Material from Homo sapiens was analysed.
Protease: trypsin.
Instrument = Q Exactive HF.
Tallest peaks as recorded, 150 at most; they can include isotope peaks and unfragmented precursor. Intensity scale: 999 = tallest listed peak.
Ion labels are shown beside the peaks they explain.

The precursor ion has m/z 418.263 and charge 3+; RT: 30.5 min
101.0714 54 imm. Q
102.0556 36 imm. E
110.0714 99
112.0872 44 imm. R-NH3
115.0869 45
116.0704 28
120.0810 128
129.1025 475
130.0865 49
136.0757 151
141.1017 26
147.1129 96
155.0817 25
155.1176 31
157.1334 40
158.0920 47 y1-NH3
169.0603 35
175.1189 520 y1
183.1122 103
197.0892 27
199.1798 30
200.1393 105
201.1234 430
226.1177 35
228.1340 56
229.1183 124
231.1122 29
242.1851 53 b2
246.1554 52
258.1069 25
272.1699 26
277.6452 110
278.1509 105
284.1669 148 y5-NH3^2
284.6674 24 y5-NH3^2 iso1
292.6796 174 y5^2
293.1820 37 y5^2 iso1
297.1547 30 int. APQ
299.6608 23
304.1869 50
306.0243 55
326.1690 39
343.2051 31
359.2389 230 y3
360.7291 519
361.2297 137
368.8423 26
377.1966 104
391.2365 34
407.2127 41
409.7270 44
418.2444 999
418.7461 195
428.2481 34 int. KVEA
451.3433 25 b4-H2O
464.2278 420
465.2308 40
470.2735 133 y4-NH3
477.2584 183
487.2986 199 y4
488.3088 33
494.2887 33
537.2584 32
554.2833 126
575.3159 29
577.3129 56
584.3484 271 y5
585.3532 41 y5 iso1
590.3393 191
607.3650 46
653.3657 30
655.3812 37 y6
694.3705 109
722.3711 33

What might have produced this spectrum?
* KLKVEAPQALR	0.99

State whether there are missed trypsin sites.
It contains 2, located after K1 and K3.

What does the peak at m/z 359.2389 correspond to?
m/z 359.2389: y3, the last 3 residues (ALR), charge 1+.